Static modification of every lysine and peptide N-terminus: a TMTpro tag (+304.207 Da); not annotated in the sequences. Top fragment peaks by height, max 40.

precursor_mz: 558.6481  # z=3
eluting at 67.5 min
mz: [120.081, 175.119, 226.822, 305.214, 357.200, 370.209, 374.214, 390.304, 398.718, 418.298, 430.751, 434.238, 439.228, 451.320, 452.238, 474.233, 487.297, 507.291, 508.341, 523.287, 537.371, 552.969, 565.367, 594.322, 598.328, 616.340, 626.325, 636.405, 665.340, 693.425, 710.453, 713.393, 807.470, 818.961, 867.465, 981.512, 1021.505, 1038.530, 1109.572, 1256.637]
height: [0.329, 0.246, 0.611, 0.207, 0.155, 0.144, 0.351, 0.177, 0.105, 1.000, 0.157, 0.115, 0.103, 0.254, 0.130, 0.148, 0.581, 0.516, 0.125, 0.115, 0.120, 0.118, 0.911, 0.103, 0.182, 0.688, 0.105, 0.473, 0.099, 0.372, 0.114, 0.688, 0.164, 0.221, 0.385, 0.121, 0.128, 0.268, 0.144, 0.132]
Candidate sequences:
1. LFAGNAT(-h2o)PELAQR - 85%
Mods: dehydration on T7
Molecular formula: C69[13C]7H121N19[15N]2O21
Precursor error: +0.2 ppm
Bonds covered: 11 of 12
Annotated peaks: 175.12 -> y1 +R | 374.21 -> y3 +AQ | 487.30 -> y4 +L | 616.34 -> y5 +E | 713.39 -> y6 +P | 357.20 -> y6^2 | 398.72 -> y7^2 +T(-h2o) | 867.47 -> y8 +A | 434.24 -> y8^2 | 981.51 -> y9 +N | 1038.53 -> y10 +G | 1109.57 -> y11 +A | 1256.64 -> y12 +F | 418.30 -> b1 +L | 565.37 -> b2 +F | 636.41 -> b3 +A | 693.43 -> b4 +G | 807.47 -> b5 +N | 598.33 -> y5-18 | 1021.51 -> y10-17 | 390.30 -> a1 | 537.37 -> a2 | 552.97 -> prec-17^3 | 120.08 -> imm. F | 305.21 -> whole tag

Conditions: Digest: trypsin. Instrument used: Orbitrap Fusion Lumos.